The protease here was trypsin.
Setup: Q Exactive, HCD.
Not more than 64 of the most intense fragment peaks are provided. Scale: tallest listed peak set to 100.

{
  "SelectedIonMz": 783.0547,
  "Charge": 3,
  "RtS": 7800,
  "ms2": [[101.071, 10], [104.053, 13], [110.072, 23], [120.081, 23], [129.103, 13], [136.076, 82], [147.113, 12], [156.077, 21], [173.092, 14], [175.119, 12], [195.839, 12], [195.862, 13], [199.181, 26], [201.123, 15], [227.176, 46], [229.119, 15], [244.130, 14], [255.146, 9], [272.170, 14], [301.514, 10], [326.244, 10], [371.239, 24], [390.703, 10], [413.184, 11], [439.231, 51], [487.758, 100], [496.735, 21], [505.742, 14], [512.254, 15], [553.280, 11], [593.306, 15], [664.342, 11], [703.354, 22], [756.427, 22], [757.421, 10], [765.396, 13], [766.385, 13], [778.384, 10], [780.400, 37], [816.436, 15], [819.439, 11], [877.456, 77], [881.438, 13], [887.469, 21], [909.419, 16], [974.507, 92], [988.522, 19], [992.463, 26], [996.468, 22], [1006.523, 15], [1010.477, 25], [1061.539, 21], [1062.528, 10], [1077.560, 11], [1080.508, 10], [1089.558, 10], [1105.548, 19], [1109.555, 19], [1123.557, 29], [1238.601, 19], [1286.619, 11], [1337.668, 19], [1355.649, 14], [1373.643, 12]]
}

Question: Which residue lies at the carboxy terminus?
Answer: That is histidine (H).

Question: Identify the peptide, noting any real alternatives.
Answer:
* LNDHLANMTLYSPPPTNLQAH - 99%

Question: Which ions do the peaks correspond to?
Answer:
imm(Q)	101.071
imm(M)	104.053
imm(H)	110.072
imm(Y)	136.076
y1	156.077
y7++	390.703
y8++	439.231
y9++	487.758
b9-H2O++	496.735
b9++	505.742
b10-H2O++	553.280
b5	593.306
b6	664.342
b7	778.384
y7	780.400
y8	877.456
b8	909.419
y9	974.507
b9-H2O	992.463
b9	1010.477
y10	1061.539
b10-H2O	1105.548
b10	1123.557
b11	1286.619
b12-H2O	1355.649
b12	1373.643

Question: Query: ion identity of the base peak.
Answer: m/z 487.758: y9++, the last 9 residues (PPPTNLQAH), charge 2+.

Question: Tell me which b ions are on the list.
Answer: b5, b6, b7, b8, b9, b10, b11 and b12.

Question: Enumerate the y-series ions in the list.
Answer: y1, y7, y8, y9 and y10.